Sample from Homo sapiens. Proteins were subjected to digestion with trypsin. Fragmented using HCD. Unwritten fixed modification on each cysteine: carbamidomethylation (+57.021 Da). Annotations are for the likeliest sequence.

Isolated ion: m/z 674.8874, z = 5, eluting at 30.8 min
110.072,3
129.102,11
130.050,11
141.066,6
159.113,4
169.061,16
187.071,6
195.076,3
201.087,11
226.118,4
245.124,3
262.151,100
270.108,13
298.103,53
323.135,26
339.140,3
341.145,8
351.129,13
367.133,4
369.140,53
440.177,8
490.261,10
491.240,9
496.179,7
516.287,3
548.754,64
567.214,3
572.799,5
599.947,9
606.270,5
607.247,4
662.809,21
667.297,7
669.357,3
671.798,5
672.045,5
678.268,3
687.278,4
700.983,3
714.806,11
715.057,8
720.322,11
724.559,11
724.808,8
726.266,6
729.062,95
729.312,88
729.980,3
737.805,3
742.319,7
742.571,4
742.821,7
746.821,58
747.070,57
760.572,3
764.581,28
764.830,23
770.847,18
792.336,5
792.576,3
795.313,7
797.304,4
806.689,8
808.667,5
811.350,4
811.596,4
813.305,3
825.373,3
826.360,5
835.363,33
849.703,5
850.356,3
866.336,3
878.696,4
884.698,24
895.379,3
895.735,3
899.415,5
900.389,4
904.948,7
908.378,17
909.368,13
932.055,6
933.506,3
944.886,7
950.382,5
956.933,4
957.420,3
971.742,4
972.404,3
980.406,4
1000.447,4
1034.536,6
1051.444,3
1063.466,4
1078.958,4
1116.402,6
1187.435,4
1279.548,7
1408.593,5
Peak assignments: y2+ +SR 262.15, y4+ +LD 490.26, y7+ +YGD 825.37, y8++ +R 491.24, y9++ +D 548.75, y10++ +D 606.27, y11++ +I 662.81, y12++ +D 720.32, y13++ +T 770.85, y14++ +E 835.36, y15++ +K 899.42, y15+++ 599.95, y16++ +D 956.93, y17++ +S 1000.45, y17+++ 667.30, y18+++ +T 700.98, y21+++ +TES 806.69, y22+++ +E 849.70, y26+++ 971.74, b2+ +EG 187.07, y2-NH3+ 245.12, y14-H2O++ 826.36, b2-H2O+ 169.06, b3-H2O+ 298.10, b4-H2O+ 369.14, b5-H2O+ 440.18, int GGDH 367.13, H immonium 110.07
Assignment: EGEAAGGDHETESTSDKETDIDDRYGDLDSR - 0.99
Formula: C133H204N40O63; Calculated monoisotopic mass: 3369.3989 Da; Precursor mass error: +0.5 ppm; Matched intensity: 39%; Bond coverage: 18 of 30; Organism: Homo sapiens; Order not fixed by the main ion series: E1-G2, E3-A5, G6-H9, T11-S13, Y25-D27, L28-D29, S30-R31